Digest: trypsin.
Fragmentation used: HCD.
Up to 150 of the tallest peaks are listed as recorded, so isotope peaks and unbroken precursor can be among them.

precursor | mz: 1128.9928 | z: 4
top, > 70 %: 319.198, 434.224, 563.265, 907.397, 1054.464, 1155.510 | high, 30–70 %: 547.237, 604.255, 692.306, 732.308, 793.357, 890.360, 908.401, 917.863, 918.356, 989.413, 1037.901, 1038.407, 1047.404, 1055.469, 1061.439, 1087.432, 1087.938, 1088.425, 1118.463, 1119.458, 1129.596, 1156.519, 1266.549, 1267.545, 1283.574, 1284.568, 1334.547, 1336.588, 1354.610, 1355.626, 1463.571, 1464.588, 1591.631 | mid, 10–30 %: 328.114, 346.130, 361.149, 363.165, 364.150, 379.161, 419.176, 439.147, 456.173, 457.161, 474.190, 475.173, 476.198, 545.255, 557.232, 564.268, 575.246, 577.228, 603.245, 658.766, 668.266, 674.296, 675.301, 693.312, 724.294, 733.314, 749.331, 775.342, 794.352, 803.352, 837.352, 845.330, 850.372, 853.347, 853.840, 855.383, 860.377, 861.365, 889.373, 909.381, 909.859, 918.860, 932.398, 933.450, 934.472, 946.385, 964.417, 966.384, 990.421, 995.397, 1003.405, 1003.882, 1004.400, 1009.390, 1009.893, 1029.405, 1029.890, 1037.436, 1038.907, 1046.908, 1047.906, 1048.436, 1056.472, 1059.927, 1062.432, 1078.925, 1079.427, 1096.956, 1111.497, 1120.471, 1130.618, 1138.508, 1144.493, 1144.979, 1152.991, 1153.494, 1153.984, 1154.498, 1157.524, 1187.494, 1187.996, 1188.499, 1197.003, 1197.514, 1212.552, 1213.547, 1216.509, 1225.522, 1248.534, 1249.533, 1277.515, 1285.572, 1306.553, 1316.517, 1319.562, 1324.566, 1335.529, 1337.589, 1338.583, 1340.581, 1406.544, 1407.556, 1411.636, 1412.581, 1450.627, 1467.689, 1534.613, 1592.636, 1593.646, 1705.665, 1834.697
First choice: SGHH[Carbamidomethyl]QQQEESEEQNEGNSVLSGFSSEFLAQTFNTEEDTAK, very low or SGH[Carbamidomethyl]HQQQEESEEQNEGNSVLSGFSSEFLAQTFNTEEDTAK, very low or [Carbamidomethyl]-SGHHQQQEESEEQNEGNSVLSGFSSEFLAQTFNTEEDTAK, very low or SGHHQQQE[Carbamidomethyl]ESEEQNEGNSVLSGFSSEFLAQTFNTEEDTAK, very low
Fragment assignments for the leading candidate: y3 (319.198), y4 (434.224), y5 (563.265), y6 (692.306), y7 (793.357), y8 (907.397), y9 (1054.464), y10 (1155.510), y11 (1283.574), y12 (1354.610), y13 (1467.689), b4 (476.198), b5 (604.255), b6 (732.308), b7 (860.377), b8 (989.413), b9 (1118.463), b10 2+ (603.245), b11 (1334.547), b12 (1463.571), b13 (1591.631), b14 (1705.665), b14 2+ (853.347), b15 (1834.697), b15 2+ (917.863), b16 2+ (946.385), b17 2+ (1003.405), b18 2+ (1046.908), b20 2+ (1152.991), y5-H2O (545.255), y6-H2O (674.296), y7-H2O (775.342), y8-H2O (889.373), y8-NH3 (890.360), y9-NH3 (1037.436), y11-NH3 (1266.549), y12-H2O (1336.588), b10-H2O (1187.494), b11-H2O (1316.517), b11-H2O 2+ (658.766), b18-H2O 2+ (1037.901), b18-NH3 2+ (1038.407), b19-H2O 2+ (1087.432), b22-NH3 2+ (1216.509), int(TFN) (363.165), int(SEF) (364.150), int(SGFS) (379.161), y5 isotope (564.268), y6 isotope (693.312), b6 isotope (733.314), y8 isotope (908.401), b8 isotope (990.421), b18-NH3 2+ isotope (1038.907), b18 2+ isotope (1047.404), b18 2+ 2nd isotope (1047.906), y9 isotope (1055.469), y9 2nd isotope (1056.472), b19-H2O 2+ isotope (1087.938), b9 isotope (1119.458), b9 2nd isotope (1120.471), b20 2+ isotope (1153.494), y10 isotope (1156.519), y10 2nd isotope (1157.524), b10-H2O isotope (1188.499), y11-NH3 isotope (1267.545), y11 isotope (1284.568), y11 2nd isotope (1285.572), y12-H2O isotope (1337.589), y12-H2O 2nd isotope (1338.583), b13 isotope (1592.636), b13 2nd isotope (1593.646)